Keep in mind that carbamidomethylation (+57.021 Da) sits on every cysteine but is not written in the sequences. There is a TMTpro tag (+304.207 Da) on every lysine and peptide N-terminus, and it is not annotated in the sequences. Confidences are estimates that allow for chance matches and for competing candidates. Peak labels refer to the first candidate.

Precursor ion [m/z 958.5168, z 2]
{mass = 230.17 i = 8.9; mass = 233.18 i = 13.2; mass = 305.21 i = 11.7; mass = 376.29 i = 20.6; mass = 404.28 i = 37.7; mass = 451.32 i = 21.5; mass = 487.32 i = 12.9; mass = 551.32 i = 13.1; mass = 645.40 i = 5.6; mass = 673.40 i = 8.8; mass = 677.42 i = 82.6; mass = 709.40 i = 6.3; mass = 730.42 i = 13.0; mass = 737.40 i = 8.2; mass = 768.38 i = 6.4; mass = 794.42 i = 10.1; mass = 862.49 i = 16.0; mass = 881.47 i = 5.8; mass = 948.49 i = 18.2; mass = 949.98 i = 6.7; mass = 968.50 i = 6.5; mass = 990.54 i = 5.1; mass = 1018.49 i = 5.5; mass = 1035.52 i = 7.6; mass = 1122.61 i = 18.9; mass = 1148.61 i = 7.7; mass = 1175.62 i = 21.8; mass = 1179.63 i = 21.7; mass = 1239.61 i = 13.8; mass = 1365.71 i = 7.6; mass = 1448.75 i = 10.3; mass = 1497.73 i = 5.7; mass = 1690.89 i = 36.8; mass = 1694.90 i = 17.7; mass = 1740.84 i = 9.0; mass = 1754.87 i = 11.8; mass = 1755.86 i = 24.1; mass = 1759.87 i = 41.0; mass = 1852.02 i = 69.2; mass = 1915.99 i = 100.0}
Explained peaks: 305.21 = intact tag, 376.29 = a1, 404.28 = b1, 451.32 = y1, 487.32 = b2-CH4SO, 551.32 = b2, 673.40 = b3-CH4SO, 677.42 = y3, 709.40 = a3, 730.42 = b4-CH4SO, 737.40 = b3, 794.42 = b4, 862.49 = y5, 990.54 = b6-CH4SO, 1122.61 = y7, 1175.62 = b8-CH4SO, 1179.63 = y8, 1239.61 = b8, 1365.71 = y9, 1448.75 = y10-CH4SO
Possible sequences:
- VM[Oxidation]WGPYGQPEK - near certain, 99%
Modified residues: oxidation on M2
Monoisotopic mass: 1915.0159 Da
Precursor error: +1.6 ppm
Intensity explained: 47%
Backbone bonds with an ion: 7 of 10
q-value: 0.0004

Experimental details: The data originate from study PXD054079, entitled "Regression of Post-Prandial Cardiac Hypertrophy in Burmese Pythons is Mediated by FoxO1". The sample comes from Python bivittatus. Experimental condition: material: heart ventricle tissue; mixed: pooled feeding timepoints (TMT multiplex). enzyme=trypsin. Recorded on Q Exactive HF-X. Fragments with a clear isotope pattern were recalculated as singly charged ions.